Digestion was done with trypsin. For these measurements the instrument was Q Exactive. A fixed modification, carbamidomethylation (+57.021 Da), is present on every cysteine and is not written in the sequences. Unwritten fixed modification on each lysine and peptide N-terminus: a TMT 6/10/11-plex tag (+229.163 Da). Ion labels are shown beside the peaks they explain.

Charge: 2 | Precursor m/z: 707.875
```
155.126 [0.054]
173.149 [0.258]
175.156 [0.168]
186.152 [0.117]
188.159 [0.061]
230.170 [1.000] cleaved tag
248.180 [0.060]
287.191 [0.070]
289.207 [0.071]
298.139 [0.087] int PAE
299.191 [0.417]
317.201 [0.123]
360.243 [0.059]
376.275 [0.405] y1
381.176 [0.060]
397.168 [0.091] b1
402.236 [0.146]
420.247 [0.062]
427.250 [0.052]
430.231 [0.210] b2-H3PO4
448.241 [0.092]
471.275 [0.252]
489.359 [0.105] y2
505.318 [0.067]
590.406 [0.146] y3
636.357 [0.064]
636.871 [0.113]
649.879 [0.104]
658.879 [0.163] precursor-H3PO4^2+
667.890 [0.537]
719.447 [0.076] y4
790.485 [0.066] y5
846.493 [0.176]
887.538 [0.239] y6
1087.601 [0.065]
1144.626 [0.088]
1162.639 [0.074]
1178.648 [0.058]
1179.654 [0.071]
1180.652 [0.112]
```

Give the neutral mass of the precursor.
1413.735 Da = 2 × (m/z − 1.00728).

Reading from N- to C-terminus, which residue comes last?
Lysine, i.e. K.

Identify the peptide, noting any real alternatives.
S[+79.9663]MPAETIK (99%)

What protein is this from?
Protein bicaudal C homolog 1 (BICC1, Q9H694), residues 766 to 773.

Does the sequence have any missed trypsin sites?
No missed sites.

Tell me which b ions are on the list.
b1.